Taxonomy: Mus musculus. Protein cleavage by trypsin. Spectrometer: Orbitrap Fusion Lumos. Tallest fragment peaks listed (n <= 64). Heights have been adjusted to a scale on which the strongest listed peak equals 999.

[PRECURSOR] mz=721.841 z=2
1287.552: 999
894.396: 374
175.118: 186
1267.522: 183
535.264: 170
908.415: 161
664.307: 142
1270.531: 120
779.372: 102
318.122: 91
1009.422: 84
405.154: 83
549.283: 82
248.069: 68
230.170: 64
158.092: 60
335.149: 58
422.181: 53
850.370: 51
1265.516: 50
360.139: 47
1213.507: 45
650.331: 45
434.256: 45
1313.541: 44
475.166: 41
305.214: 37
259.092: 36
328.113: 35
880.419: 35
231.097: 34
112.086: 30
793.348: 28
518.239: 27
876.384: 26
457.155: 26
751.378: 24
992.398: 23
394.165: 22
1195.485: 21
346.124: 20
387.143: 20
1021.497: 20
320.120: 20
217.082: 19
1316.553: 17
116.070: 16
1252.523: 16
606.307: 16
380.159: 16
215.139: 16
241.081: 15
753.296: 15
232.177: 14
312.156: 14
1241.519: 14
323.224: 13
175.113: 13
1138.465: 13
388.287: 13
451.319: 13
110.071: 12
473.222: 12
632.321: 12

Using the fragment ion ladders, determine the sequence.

Precursor (2+) at m/z 721.841: neutral mass 1441.667 Da.

The y ladder begins at 19.018 (water plus a proton) and is read from the C-terminus:
y1 175.118: +156.100 = R
y2 335.149: +160.031 = C(+57.02)
y3 422.181: +87.032 = S
y4 535.264: +113.083 = L/I
y5 664.307: +129.043 = E
y6 793.348: +129.041 = E
y7 894.396: +101.048 = T
y8 1009.422: +115.026 = D
What is left from the last y ion to MH+: 433.25 = E with the terminal +304.21

The b series is read from the N-terminus and starts from a proton (1.007):
b1 434.256: +433.249 = E with the terminal +304.21
b2 549.283: +115.027 = D
b3 650.331: +101.048 = T
b4 779.372: +129.041 = E
b5 908.415: +129.043 = E
b6 1021.497: +113.082 = L/I
Final b -> MH+ less water: 403.17 = an open gap

The matched peptide reads [+304.2071]-EDTEEISC[+57.0215]R and has a calculated mass of 1441.668 Da. The mass differences alone cannot distinguish L from I.

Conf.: high, 99%
Annotation: 175.118: y1 +R, 335.149: y2 +C[+57.0215], 422.181: y3 +S, 535.264: y4 +I, 664.307: y5 +E, 793.348: y6 +E, 894.396: y7 +T, 1009.422: y8 +D, 434.256: b1 +[+304.2071]-E, 549.283: b2 +D, 650.331: b3 +T, 779.372: b4 +E, 908.415: b5 +E, 1021.497: b6 +I, 158.092: y1-NH3, 318.122: y2-NH3, 405.154: y3-NH3, 518.239: y4-NH3, 876.384: y7-H2O, 992.398: y8-NH3, 632.321: b3-H2O, 751.378: a4, 880.419: a5, 217.082: int DT, 231.097: int TE, 241.081: int EE-H2O, 248.069: int SC[+57.0215], 259.092: int EE, 328.113: int DTE-H2O, 346.124: int DTE, 360.139: int TEE, 473.222: int TEEI, 475.166: int DTEE, 112.086: imm. R-NH3, 305.214: whole tag